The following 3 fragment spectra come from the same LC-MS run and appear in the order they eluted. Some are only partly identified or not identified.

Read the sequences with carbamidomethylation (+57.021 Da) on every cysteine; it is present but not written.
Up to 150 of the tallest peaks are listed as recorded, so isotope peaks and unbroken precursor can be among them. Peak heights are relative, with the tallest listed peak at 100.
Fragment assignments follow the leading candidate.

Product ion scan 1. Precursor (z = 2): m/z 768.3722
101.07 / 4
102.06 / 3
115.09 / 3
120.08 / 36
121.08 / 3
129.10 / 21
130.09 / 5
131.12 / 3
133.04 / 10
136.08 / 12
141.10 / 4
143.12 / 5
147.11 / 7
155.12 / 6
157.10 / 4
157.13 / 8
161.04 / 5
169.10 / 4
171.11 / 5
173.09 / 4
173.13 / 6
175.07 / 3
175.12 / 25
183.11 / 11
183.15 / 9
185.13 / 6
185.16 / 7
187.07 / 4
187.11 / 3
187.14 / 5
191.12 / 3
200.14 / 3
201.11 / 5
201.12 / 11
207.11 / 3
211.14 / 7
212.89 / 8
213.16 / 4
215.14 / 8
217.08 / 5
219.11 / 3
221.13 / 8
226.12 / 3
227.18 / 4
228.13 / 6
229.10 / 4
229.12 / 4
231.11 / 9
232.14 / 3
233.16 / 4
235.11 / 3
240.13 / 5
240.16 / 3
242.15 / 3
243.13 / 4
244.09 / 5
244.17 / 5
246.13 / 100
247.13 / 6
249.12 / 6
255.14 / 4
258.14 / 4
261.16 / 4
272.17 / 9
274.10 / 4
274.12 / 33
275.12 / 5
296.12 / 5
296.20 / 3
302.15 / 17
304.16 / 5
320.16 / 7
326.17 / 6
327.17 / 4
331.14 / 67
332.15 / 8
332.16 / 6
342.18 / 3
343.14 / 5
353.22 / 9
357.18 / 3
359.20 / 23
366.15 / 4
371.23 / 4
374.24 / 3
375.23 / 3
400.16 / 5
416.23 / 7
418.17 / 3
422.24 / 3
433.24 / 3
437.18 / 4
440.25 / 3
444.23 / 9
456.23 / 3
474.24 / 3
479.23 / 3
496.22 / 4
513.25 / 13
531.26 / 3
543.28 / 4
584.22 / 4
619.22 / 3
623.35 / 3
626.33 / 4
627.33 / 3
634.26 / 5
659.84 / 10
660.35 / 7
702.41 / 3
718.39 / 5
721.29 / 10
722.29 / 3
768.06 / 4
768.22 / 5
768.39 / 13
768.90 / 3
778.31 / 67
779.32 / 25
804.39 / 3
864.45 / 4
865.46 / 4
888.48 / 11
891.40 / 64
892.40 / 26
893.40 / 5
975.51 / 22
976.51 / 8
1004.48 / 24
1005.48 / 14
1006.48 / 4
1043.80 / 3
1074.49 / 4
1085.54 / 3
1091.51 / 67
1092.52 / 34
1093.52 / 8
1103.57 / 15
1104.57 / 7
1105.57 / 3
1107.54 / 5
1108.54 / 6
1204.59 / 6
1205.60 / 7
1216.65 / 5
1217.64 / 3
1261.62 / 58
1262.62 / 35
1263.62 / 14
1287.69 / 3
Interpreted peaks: 175.12 = y1 | 272.17 = y2 | 359.20 = y3 | 474.24 = y4 | 634.26 = y5 | 721.29 = y6 | 778.31 = y7 | 891.40 = y8 | 1004.48 = y9 | 1091.51 = y10 | 1204.59 = y11 | 1261.62 = y12 | 274.12 = b2 | 331.14 = b3 | 444.23 = b4 | 531.26 = b5 | 255.14 = y2-NH3 | 1074.49 = y10-NH3 | 513.25 = b5-H2O | 626.33 = b6-H2O | 133.04 = a1 | 246.13 = a2 | 416.23 = a4 | 143.12 = internal IG-CO | 171.11 = internal IG | 173.13 = internal LS-CO | 183.11 = internal LS-H2O | 201.12 = internal LS | 227.18 = internal IL | 240.13 = internal GLS-H2O | 258.14 = internal GLS | 371.23 = internal IGLS | 418.17 = internal LGSC | 247.13 = a2 M+1 | 275.12 = b2 M+1 | 332.15 = b3 M+1 | 627.33 = b6-H2O M+1 | 722.29 = y6 M+1 | 779.32 = y7 M+1 | 892.40 = y8 M+1 | 893.40 = y8 M+2 | 1005.48 = y9 M+1 | 1006.48 = y9 M+2 | 1092.52 = y10 M+1 | 1093.52 = y10 M+2 | 1205.60 = y11 M+1 | 1262.62 = y12 M+1 | 1263.62 = y12 M+2
Interpretation: CIGLSILGSCDSPR as its M+1 isotope
Certainty: 0.99
Matched intensity: 60%; Protein: Metalloendopeptidase (nas-14, A0A2B4SJS0); Order taken from the database: C1-I2

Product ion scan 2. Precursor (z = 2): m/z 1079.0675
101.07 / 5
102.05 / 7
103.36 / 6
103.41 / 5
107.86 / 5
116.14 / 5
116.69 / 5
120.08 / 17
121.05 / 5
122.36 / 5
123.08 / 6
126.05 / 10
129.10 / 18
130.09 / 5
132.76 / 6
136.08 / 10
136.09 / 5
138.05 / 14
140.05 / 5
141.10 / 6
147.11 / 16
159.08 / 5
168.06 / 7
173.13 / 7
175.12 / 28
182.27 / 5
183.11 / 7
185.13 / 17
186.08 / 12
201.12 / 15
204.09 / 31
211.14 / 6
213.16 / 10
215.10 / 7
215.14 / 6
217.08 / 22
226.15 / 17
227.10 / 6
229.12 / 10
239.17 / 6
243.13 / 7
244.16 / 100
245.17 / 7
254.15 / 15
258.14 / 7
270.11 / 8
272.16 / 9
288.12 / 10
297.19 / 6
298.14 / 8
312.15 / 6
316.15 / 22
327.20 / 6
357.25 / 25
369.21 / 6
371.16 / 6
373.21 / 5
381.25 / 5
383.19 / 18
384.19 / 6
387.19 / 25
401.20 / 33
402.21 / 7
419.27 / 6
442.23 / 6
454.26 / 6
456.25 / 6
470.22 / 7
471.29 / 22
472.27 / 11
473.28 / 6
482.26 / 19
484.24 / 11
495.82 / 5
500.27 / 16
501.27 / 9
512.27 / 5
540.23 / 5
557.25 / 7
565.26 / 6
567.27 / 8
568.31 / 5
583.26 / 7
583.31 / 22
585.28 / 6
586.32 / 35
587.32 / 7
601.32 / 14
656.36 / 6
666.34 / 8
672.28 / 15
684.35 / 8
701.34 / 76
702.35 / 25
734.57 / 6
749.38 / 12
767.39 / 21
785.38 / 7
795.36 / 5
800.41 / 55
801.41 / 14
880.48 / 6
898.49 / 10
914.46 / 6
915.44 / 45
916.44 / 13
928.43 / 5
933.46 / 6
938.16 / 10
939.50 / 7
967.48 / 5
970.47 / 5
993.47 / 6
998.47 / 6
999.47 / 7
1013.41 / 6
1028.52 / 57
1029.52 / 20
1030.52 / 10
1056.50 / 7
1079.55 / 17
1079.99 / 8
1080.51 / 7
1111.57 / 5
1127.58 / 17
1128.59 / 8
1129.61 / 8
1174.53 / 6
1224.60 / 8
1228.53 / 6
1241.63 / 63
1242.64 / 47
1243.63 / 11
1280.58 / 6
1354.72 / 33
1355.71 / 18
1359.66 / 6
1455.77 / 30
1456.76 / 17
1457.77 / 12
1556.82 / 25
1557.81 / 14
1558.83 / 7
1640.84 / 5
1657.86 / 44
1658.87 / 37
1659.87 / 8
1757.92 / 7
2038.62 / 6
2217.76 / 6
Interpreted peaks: 147.11 = y1 | 244.16 = y2 | 373.21 = y3 | 472.27 = y4 | 701.34 = y6 | 800.41 = y7 | 915.44 = y8 | 1028.52 = y9 | 1127.58 = y10 | 1241.63 = y11 | 1354.72 = y12 | 1455.77 = y13 | 1556.82 = y14 | 1657.86 = y15 | 185.13 = b2 | 272.16 = b3 | 401.20 = b4 | 500.27 = b5 | 601.32 = b6 | 129.10 = y1-H2O | 130.09 = y1-NH3 | 226.15 = y2-H2O | 454.26 = y4-H2O | 1224.60 = y11-NH3 | 1640.84 = y15-NH3 | 254.15 = b3-H2O | 383.19 = b4-H2O | 482.26 = b5-H2O | 583.31 = b6-H2O | 684.35 = b7-H2O | 898.49 = b9-H2O | 159.08 = internal AS | 173.13 = internal VT-CO | 183.11 = internal VT-H2O | 201.12 = internal VT | 213.16 = internal VL | 215.10 = internal DV | 215.14 = internal TI | 217.08 = internal SE | 227.10 = internal T(fo)P | 229.12 = internal EV | 270.11 = internal ASE-H2O | 288.12 = internal ASE | 298.14 = internal SEV-H2O | 316.15 = internal SEV | 327.20 = internal INV | 387.19 = internal ASEV | 442.23 = internal NVLD | 102.05 = imm E | 245.17 = y2 M+1 | 384.19 = b4-H2O M+1 | 402.21 = b4 M+1 | 473.28 = y4 M+1 | 501.27 = b5 M+1 | 702.35 = y6 M+1 | 801.41 = y7 M+1 | 916.44 = y8 M+1 | 1029.52 = y9 M+1 | 1030.52 = y9 M+2 | 1128.59 = y10 M+1 | 1129.61 = y10 M+2 | 1242.64 = y11 M+1 | 1243.63 = y11 M+2 | 1456.76 = y13 M+1 | 1457.77 = y13 M+2 | 1557.81 = y14 M+1 | 1558.83 = y14 M+2 | 1658.87 = y15 M+1 | 1659.87 = y15 M+2
Interpretation: LASEVTTTINVLDVNDVT(fo)PK
Certainty: 0.80

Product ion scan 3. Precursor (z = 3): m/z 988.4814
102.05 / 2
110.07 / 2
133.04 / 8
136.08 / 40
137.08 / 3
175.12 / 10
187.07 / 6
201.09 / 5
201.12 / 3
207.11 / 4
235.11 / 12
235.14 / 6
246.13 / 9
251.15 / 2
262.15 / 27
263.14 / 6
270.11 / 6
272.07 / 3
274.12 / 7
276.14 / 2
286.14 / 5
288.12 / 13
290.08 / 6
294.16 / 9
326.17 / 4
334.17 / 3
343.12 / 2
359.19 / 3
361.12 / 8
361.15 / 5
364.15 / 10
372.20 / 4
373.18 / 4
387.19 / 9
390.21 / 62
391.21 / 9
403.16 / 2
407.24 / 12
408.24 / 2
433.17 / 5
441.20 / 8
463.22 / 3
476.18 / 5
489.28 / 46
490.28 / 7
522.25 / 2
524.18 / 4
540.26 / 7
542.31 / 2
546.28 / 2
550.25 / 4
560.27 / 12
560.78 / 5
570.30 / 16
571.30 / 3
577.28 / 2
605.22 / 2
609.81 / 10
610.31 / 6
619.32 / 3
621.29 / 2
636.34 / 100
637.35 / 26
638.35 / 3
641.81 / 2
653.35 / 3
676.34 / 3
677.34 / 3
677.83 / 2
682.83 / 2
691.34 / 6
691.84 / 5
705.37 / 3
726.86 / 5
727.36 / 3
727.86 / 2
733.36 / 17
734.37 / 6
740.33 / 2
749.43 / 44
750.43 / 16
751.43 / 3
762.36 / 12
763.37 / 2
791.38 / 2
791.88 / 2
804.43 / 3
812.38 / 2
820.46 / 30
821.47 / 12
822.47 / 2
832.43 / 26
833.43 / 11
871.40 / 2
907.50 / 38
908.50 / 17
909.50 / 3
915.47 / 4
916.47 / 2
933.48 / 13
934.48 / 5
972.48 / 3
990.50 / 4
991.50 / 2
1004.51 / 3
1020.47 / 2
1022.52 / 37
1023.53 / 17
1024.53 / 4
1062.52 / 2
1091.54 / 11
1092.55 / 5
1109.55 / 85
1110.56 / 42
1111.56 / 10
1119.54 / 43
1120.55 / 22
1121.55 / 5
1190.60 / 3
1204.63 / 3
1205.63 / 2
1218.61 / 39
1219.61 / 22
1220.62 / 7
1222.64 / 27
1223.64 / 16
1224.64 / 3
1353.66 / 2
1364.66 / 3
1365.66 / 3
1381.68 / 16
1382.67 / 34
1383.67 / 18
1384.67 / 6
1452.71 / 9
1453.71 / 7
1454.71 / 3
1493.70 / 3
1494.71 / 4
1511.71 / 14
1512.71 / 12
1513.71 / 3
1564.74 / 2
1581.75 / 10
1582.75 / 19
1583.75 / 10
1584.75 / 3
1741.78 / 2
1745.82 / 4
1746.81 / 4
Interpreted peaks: none
Interpretation: no reliable match

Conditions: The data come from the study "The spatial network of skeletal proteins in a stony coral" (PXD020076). The sample material stems from Stylophora pistillata. Bleached skeletal powder cross-linked with BS3 (5 or 10 mM), decalcified in 0.5 M EDTA into soluble and insoluble fractions, SDS-PAGE stacked, in-gel trypsin digestion; C18 reversed-phase LC-MS/MS on Q Exactive HF, cross-link search. Sample conditions: material: skeleton (cleaned skeletal powder); treatment: BS3 cross-linking; extract: EDTA-insoluble skeletal organic matrix. Protease: trypsin. Measured on Q Exactive HF.